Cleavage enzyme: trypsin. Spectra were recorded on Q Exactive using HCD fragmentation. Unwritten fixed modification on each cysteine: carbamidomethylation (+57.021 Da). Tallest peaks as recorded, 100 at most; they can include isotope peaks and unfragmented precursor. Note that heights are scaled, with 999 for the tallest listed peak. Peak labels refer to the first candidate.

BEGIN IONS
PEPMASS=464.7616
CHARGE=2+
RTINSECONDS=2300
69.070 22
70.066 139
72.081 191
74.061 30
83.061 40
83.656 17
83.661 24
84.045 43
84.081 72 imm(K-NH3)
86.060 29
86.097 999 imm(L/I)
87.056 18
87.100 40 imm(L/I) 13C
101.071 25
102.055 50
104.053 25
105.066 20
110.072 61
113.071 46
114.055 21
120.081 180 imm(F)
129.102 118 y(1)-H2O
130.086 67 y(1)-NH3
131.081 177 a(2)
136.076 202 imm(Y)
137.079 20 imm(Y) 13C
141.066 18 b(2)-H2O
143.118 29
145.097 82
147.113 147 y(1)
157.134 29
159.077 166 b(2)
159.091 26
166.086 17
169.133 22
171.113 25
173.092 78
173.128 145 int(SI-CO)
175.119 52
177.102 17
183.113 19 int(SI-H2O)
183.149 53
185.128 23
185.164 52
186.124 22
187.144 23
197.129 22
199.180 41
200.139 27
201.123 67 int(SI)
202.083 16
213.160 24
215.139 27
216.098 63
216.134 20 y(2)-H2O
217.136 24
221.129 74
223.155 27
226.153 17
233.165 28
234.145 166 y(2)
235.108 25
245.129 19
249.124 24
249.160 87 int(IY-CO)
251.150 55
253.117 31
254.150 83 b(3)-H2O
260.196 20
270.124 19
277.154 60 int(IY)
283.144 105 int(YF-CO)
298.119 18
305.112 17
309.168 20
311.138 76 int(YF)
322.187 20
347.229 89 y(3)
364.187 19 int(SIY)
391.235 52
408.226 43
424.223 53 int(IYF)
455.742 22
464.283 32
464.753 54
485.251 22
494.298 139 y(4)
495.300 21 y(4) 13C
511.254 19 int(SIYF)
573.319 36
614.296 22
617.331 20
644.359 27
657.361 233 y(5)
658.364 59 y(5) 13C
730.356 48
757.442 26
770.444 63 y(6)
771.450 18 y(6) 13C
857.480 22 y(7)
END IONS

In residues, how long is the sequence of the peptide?
The peptide is 8 residues long.

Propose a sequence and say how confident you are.
ASIYFLSK
Estimated confidence: high

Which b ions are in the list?
b2.